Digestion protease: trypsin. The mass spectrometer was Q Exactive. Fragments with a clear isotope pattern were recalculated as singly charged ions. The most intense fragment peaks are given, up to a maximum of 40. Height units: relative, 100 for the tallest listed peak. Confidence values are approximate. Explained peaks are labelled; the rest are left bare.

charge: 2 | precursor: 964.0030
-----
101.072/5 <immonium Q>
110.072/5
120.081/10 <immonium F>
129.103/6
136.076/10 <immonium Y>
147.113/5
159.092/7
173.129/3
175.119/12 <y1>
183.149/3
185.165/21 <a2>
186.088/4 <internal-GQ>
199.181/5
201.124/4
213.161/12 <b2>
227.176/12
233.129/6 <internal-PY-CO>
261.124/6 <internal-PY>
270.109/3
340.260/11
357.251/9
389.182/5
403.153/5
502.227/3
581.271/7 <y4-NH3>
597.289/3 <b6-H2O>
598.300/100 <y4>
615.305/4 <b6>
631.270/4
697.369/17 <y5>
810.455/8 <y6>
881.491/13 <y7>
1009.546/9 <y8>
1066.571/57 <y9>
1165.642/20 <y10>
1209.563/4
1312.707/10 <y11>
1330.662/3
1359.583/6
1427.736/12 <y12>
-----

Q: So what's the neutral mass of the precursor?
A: A neutral mass of 1925.991 Da follows from (m/z − 1.00728) × 2.

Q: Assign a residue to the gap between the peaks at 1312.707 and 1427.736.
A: The distance between the peaks is 115.029, which fits the residue mass of aspartate (D), 115.027.

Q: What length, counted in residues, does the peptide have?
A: 17 residues long.

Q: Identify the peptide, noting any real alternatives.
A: LVESADFVGQALVPYYR
Conf.: firm, 99%

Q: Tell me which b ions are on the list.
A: b2 and b6.